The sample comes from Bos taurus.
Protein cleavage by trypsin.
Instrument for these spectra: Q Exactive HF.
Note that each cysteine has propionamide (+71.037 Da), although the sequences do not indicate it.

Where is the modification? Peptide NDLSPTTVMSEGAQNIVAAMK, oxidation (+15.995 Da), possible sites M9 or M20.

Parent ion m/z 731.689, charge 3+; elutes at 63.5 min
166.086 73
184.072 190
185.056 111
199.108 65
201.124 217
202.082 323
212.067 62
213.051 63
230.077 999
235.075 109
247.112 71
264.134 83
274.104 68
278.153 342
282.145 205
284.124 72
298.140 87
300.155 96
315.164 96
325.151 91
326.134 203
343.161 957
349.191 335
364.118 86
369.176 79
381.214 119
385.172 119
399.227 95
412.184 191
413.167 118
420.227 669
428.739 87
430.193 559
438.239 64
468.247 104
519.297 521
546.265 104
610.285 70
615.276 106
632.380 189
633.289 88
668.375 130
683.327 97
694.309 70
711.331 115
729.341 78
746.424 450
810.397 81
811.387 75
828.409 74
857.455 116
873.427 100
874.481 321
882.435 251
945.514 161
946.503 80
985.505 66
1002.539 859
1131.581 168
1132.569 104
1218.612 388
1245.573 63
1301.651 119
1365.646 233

M9 carries the modification: NDLSPTTVM(+15.99)SEGAQNIVAAMK. y4 at 420.227, y5 at 519.297 and y10 at 1002.539 can be matched with the modification on M9, but not with it on M20.

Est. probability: 99%
Assigned peaks: 199.11 -> internal-PT, 201.12 -> internal-LS, 202.08 -> a2, 212.07 -> b2-18, 213.05 -> b2-17, 230.08 -> b2, 235.08 -> internal-M(+15.99)S, 247.11 -> internal-VM(+15.99), 274.10 -> internal-SEG, 278.15 -> y2, 282.15 -> internal-PTT-18, 300.16 -> internal-PTT, 315.16 -> a3, 325.15 -> b3-18, 326.13 -> b3-17, 343.16 -> b3, 349.19 -> y3, 364.12 -> internal-M(+15.99)SE, 412.18 -> b4-18, 413.17 -> b4-17, 420.23 -> y4, 430.19 -> b4, 519.30 -> y5, 610.29 -> b6-18, 632.38 -> y6, 633.29 -> internal-PTTVM(+15.99)S, 683.33 -> y13(2+), 711.33 -> b7-18, 729.34 -> b7, 746.42 -> y7, 810.40 -> b8-18, 811.39 -> b8-17, 828.41 -> b8, 857.46 -> y8-17, 873.43 -> y17-18(2+), 874.48 -> y8, 882.44 -> y17(2+), 945.51 -> y9, 985.51 -> y10-17, 1002.54 -> y10, 1131.58 -> y11, 1218.61 -> y12, 1301.65 -> y13-64, 1365.65 -> y13